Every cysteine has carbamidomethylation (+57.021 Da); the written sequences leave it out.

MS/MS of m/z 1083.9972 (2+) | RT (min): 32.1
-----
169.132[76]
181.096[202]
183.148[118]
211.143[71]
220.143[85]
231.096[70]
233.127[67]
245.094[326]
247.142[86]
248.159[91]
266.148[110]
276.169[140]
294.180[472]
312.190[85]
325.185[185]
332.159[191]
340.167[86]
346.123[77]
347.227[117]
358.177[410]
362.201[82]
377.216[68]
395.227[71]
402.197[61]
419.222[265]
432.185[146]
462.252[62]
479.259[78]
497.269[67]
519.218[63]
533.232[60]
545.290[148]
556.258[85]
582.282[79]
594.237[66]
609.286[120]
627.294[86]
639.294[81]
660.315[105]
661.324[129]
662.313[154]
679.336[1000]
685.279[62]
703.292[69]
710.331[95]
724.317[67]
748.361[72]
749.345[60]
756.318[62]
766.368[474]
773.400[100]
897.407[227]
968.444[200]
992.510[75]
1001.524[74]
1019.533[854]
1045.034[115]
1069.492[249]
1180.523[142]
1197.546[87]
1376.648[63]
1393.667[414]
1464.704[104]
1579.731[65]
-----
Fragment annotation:
181.096  b2-CH4SO
183.148  int(PI-CO)
211.143  int(PI)
231.096  int(TE)
245.094  b2
248.159  y2
294.180  b3-CH4SO
312.190  int(PIT)
325.185  int(PVQ)
340.167  b3-H2O
346.123  int(TED)
358.177  b3
362.201  y3
395.227  b4-CH4SO
402.197  y4-NH3
419.222  y4
432.185  int(QTAM)
497.269  int(PVQTA)
533.232  int(PYGNT)
556.258  int(PITED)
582.282  y5
627.294  int(PITEDA)
639.294  b6-CH4SO
661.324  y6-H2O
662.313  y6-NH3
679.336  y6
685.279  b6-H2O
703.292  b6
710.331  b7-CH4SO
748.361  y7-H2O
749.345  y7-NH3
756.318  b7-H2O
766.368  y7
897.407  y8
968.444  y9
1069.492  y10
1180.523  y11-NH3
1197.546  y11
1376.648  y13-NH3
1393.667  y13
1464.704  y14
1579.731  y15
Sequences that fit:
#1 M(+15.99)PITEDAPVQTAMSPYGNTK | 99%
Modified residues: oxidation on M1 | Chemical formula: C92H147N23O33S2 | Theoretical neutral mass: 2165.9973 Da | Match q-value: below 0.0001 | Protein match: UDP-glucose 4-epimerase (Fjoh_1728, A5FJ52) | Position in protein: 135-154

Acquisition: Sample source (organism): Flavobacterium johnsoniae UW101. Recorded for this sample: strain: UW101; material: soluble fraction; extract: SDS-PAGE gel bands, trypsin digest. Digestion protease: trypsin. MS used: Orbitrap Fusion Lumos.